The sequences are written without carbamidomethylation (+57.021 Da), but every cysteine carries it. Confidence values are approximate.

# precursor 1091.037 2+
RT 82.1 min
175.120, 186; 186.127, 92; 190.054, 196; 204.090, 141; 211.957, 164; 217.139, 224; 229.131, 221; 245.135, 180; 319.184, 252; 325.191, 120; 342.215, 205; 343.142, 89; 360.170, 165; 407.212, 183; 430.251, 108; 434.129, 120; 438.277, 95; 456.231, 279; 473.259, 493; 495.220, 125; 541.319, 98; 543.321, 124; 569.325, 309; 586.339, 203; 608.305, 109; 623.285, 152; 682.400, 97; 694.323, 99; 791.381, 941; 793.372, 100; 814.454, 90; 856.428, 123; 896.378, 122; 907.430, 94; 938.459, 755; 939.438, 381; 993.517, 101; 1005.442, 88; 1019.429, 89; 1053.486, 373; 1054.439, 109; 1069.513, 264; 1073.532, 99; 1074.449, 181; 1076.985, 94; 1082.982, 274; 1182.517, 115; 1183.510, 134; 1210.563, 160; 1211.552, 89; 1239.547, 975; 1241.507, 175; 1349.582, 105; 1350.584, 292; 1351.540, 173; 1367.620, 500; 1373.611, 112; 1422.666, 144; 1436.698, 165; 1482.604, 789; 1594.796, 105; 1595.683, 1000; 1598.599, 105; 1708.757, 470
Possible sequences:
1. IMGK[+43.0058]ILDQGEDFPASEMTR (90%)
Matched intensity: 65%
Cleavages seen: 14 of 18
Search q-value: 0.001
Species: Homo sapiens
Measured neutral mass: 2180.059 Da
Stretches of unproven order: I1-M2, G3-K4, S15-E16, M17-T18
Fragment matches: 175.12: y1, 407.21: y3, 623.29: y5, 694.32: y6, 791.38: y7, 938.46: y8, 1053.49: y9, 1182.52: y10, 1239.55: y11, 1367.62: y12, 1482.60: y13, 1595.68: y14, 1708.76: y15, 245.14: b2, 473.26: b4, 586.34: b5, 814.45: b7, 1349.58: y12-18, 1350.58: y12-17, 456.23: b4-17, 569.33: b5-17, 682.40: b6-17, 217.14: a2, 229.13: int(GK[+43.0058]), 342.22: int(GK[+43.0058]I), 360.17: int(MGK[+43.0058]), 1183.51: y10 13C

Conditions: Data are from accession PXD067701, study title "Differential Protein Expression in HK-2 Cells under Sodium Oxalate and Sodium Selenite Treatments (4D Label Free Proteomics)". The biological material was derived from Homo sapiens. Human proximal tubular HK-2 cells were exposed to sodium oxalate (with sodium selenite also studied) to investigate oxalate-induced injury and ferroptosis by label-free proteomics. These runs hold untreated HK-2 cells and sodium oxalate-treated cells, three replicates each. Conditions of this sample: strain: HK-2; material: cells. Proteins were subjected to digestion with trypsin. The mass spectrometer used was Q Exactive, with HCD as the fragmentation method.